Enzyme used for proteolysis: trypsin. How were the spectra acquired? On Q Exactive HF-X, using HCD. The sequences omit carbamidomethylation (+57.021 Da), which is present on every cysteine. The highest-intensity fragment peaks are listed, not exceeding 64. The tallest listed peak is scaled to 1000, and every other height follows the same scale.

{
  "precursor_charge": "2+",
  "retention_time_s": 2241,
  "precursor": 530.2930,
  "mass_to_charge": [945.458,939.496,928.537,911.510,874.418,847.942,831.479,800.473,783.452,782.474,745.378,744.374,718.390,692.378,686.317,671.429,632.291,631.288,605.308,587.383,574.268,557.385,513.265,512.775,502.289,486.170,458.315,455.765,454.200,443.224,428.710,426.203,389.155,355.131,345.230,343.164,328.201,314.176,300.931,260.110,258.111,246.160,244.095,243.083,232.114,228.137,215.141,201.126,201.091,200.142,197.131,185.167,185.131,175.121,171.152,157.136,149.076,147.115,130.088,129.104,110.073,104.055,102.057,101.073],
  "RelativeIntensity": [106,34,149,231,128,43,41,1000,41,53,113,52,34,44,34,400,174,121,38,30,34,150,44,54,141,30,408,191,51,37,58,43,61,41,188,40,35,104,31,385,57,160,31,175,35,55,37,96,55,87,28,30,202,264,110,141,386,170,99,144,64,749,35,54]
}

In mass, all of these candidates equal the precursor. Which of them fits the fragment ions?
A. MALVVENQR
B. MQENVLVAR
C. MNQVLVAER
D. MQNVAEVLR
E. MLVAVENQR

Choose B, MQENVLVAR. Totals of matched b and y ions: 2 for A, 10 for B, 2 for C, 4 for D and 2 for E.

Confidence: confident, 99%
What each peak is: immonium Q (101.073); immonium E (102.057); immonium M (104.055); y1 (175.121); a2 (232.114); b2-NH3 (243.083); int EN (244.095); y2 (246.160); int QE (258.111); b2 (260.110); y3-NH3 (328.201); int ENV (343.164); y3 (345.230); b3 (389.155); y8-H2O^2 (455.765); y4 (458.315); b4-NH3 (486.170); y5 (557.385); y6 (671.429); y7-NH3 (783.452); y7 (800.473); y8-NH3 (911.510); y8 (928.537)
Apparently also in the isolation window: IAELGMMHR (2+, m/z 529.27): b2 (185.131); b3 (314.176); y3 (443.224); y4 (574.268); y5 (631.288); y6 (744.374)